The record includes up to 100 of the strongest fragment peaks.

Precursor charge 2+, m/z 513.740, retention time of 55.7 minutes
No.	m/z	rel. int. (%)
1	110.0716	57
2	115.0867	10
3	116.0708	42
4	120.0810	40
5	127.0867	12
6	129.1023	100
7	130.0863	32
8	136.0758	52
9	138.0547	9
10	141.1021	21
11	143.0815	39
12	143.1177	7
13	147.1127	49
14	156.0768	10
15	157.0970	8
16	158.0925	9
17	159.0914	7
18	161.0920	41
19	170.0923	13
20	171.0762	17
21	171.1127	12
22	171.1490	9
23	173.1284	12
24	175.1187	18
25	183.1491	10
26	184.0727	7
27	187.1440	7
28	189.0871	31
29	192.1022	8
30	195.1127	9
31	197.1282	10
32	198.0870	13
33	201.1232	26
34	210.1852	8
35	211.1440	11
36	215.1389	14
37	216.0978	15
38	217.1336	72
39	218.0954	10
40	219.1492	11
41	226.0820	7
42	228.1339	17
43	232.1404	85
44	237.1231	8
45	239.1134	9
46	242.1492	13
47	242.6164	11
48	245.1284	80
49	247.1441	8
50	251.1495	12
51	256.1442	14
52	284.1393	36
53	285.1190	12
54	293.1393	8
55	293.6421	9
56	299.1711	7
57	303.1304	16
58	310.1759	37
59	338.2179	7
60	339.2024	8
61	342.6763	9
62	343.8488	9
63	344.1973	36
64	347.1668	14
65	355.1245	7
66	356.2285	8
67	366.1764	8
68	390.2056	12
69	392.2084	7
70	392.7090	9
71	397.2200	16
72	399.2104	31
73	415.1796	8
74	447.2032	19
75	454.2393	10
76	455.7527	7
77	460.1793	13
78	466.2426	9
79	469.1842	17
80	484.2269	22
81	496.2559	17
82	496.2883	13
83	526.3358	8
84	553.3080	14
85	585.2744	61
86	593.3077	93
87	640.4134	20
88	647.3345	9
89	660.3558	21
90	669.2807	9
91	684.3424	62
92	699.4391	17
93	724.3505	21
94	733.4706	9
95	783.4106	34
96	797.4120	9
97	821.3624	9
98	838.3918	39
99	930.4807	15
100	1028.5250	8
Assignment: STNMPWYK
Posterior probability: 99%
Competing matches: nothing close
Mods: none
Calculated monoisotopic mass: 1025.4641 Da
Matched intensity: 29%
Order not fixed by the main ion series: S1-T2
Annotation: 129.1023 [y1-H2O]; 130.0863 [y1-NH3]; 136.0758 [Y immonium]; 147.1127 [y1]; 159.0914 [W immonium]; 161.0920 [a2]; 171.0762 [b2-H2O]; 189.0871 [b2]; 285.1190 [b3-H2O]; 303.1304 [b3]; 310.1759 [y2]; 415.1796 [MPW internal]; 447.2032 [PWY internal]; 496.2559 [y3]; 593.3077 [y4]; 724.3505 [y5]; 821.3624 [y6-NH3]; 838.3918 [y6]

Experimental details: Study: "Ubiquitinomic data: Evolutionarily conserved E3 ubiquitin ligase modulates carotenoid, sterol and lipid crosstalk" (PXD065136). The origin of the sample is Phaffia rhodozyma. Sample conditions: strain: CBS 6938; material: cells; time: 12 h culture; extract: K-ε-GG ubiquitin remnant peptide enrichment. Cleaved with trypsin. The fragmentation method was HCD, and the measurements were made on Q Exactive HF-X.